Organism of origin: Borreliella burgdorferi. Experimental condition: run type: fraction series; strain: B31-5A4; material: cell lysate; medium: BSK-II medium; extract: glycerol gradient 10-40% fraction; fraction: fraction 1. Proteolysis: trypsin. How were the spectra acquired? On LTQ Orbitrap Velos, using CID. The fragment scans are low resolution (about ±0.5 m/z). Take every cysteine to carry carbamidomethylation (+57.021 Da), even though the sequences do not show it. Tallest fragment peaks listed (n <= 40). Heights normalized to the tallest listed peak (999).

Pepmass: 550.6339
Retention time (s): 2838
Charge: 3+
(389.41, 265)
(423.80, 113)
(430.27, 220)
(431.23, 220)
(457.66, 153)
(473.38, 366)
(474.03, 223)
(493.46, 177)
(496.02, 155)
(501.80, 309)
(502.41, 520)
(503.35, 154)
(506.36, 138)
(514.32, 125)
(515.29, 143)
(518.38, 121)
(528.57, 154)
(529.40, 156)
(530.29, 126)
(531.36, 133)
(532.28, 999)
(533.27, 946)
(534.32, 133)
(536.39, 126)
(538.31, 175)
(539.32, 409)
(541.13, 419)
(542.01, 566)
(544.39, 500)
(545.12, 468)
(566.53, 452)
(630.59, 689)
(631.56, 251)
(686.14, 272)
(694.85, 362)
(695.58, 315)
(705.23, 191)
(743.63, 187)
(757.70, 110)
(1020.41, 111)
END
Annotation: 389.41 is y3, 502.41 is y4, 423.80 is y7(2+), 473.38 is y8(2+), 538.31 is y9(2+), 566.53 is y10(2+), 694.85 is y12(2+), 705.23 is b6, 1020.41 is b9, 686.14 is y12-H2O(2+), 501.80 is y13(3+) or b9-H2O(2+), 630.59 is y5 or y11(2+), 545.12 is precursor-H2O(3+), 503.35 is y4 M+1
Top candidate: FNEKGEVSEKIITR
Estimated probability: 85%
Not ruled out: FNEKGEVSEKILTR, 15%
Theoretical neutral mass: 1648.8784 Da; Error: +0.9 ppm; Matched intensity: 38%; Cleavages seen: 8 of 13; Protein match: Outer surface protein A (ospA, P0CL66); Location: 126-139; Species: Borreliella burgdorferi; Residues the ladder does not order: F1-N2, E3-K4, S8-E9, I12-R14